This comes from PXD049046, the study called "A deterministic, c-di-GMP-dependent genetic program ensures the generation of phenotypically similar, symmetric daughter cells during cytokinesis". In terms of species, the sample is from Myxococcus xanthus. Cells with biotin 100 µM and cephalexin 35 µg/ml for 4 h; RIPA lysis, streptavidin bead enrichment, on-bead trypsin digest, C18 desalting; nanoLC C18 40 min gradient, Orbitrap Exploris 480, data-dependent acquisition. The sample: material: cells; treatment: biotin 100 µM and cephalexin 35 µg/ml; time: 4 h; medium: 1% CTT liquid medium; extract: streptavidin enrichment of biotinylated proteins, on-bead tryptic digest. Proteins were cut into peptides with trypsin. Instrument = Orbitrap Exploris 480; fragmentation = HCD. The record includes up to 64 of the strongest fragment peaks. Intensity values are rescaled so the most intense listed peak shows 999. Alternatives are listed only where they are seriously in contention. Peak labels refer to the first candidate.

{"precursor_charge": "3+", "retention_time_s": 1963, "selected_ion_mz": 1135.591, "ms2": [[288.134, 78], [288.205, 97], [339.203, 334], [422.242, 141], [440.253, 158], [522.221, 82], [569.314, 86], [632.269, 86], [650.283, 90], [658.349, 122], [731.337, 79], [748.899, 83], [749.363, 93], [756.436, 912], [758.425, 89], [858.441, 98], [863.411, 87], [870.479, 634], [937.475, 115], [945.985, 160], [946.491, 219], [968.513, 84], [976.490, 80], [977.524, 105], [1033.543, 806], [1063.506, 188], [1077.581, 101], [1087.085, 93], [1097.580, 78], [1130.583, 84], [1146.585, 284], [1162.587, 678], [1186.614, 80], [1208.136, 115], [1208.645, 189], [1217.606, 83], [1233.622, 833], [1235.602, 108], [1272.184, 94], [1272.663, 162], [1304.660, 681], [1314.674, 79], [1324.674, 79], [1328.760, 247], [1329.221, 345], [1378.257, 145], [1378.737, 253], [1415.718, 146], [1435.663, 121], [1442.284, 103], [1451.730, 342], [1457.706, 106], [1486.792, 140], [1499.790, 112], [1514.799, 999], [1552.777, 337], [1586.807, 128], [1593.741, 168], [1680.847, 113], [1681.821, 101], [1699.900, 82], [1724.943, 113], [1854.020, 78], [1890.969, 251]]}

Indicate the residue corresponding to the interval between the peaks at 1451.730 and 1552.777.
Observed difference: 101.047. Matching residue: threonine (T). Residue mass: 101.048.

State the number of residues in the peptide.
Residues: 32.

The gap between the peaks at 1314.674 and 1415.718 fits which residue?
Peak-to-peak difference 101.044; matches threonine (T), residue mass 101.048.

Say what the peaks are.
288.13 is b(3)-H2O, 288.21 is y(2), 339.20 is PLQ internal, 440.25 is PLQT internal, 522.22 is b(5), 632.27 is b(7)-H2O, 650.28 is b(7), 731.34 is b(8)-H2O, 748.90 is b(15)-H2O²⁺, 756.44 is y(7), 870.48 is y(8), 937.48 is y(17)-NH3²⁺, 945.99 is y(17)²⁺, 946.49 is y(17)²⁺ iso1, 968.51 is b(19)-H2O²⁺, 977.52 is b(19)²⁺, 1033.54 is y(9), 1077.58 is b(21)-H2O²⁺, 1146.59 is b(11), 1162.59 is y(10), 1186.61 is b(23)²⁺, 1208.14 is y(22)²⁺, 1208.65 is y(22)²⁺ iso1, 1233.62 is y(11), 1272.18 is y(23)²⁺, 1304.66 is y(12), 1314.67 is b(13), 1378.26 is y(25)²⁺, 1415.72 is b(14), 1442.28 is y(27)²⁺, 1451.73 is y(13), 1499.79 is y(28)²⁺, 1514.80 is b(15), 1552.78 is y(14), 1680.85 is y(15), 1724.94 is b(17), 1890.97 is y(17)

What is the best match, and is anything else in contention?
FSATDGAVLQRPATVPLQTFAAEYNPNTGVLR
Confidence in the match: 99%

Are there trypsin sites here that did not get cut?
Missed sites: 0.

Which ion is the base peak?
At m/z 1514.799: b(15), corresponding to the first 15 residues (FSATDGAVLQRPATV), charge 1+.